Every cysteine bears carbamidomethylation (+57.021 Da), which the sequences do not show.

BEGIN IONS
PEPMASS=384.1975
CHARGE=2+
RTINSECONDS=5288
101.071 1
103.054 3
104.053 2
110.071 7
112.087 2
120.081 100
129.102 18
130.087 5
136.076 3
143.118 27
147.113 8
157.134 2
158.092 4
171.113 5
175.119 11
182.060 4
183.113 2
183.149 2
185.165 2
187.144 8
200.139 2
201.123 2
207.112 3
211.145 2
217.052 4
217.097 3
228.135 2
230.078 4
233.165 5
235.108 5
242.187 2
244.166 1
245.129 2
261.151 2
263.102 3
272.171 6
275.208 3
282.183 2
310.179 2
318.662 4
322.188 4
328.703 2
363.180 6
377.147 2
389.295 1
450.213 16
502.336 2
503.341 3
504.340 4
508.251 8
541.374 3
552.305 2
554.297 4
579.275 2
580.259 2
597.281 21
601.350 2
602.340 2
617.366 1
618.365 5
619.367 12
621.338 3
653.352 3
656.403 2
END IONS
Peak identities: y(1) = 175.119 | y(3) = 363.180 | y(4) = 450.213 | y(5) = 597.281 | b(2) = 171.113 | y(1)-NH3 = 158.092 | y(4)-NH3^2 = 217.097 | y(5)-H2O = 579.275 | y(5)-NH3 = 580.259 | a(2) = 143.118 | int(FS-CO) = 207.112 | int(FS) = 235.108 | imm. M = 104.053 | imm. R-NH3 = 112.087 | imm. F = 120.081
Leading candidate: GLFSGMR
Est. probability: 90%
PTMs: none
Chemical formula: C33H54N10O9S
Calculated mass: 766.3796 Da
Bonds covered: 4 of 6
Precursor neutral mass: 766.380 Da

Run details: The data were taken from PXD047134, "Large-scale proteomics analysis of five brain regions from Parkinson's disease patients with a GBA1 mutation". The analysed material came from Homo sapiens. Sample conditions: material: brain tissue; clinical group: idiopathic Parkinson's disease. Protease used: trypsin. Fragmentation by HCD; spectra measured on Q Exactive HF.